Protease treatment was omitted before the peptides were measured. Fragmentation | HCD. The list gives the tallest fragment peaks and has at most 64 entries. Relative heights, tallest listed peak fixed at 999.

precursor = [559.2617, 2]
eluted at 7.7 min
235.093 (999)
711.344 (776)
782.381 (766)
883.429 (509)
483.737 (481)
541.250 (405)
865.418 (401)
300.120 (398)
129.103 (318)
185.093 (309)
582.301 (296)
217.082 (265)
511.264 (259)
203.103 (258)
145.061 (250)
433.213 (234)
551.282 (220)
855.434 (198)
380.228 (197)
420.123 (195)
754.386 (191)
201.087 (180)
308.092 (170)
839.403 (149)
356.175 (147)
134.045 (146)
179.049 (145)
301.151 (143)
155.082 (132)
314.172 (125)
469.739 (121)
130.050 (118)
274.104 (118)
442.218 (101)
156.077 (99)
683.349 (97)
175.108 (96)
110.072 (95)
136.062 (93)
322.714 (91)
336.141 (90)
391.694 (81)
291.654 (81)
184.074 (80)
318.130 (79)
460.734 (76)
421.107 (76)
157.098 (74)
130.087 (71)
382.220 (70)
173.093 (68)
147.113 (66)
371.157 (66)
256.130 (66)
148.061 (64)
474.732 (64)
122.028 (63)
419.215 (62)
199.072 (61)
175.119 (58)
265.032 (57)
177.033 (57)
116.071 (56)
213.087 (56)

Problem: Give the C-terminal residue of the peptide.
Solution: D = aspartate.

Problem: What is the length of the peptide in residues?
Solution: Length: 11 residues.

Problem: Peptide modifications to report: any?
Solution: No, none to report.

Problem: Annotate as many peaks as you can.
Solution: y1+ at 134.045, internal GP at 155.082, internal AT at 173.093, internal TT-CO at 175.108, internal TT-H2O at 185.093, internal AE at 201.087, internal TT at 203.103, y2-H2O+ at 217.082, y2+ at 235.093, b6++ at 291.654, y3-H2O+ at 318.130, y3+ at 336.141, b7++ at 356.175, b4+ at 382.220, b8++ at 391.694, b9-H2O++ at 433.213, b9++ at 442.218, b10-H2O++ at 483.737, b5+ at 511.264, b6+ at 582.301, a7+ at 683.349, b7+ at 711.344, a8+ at 754.386, b8+ at 782.381, a9+ at 855.434, b9-H2O+ at 865.418, b9+ at 883.429

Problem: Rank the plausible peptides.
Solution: RGPAEAEATTD
Est. probability: 0.99

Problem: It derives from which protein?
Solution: Twinfilin-1 (Twf1, Q91YR1), residues 340 to 350.

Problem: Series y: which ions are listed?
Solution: y1, y2 and y3.

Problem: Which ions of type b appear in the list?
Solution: b4, b5, b6, b7, b8 and b9.

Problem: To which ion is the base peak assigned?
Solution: The ion observed at m/z 235.093 is y2+. It represents the last 2 residues (TD), charge 1+.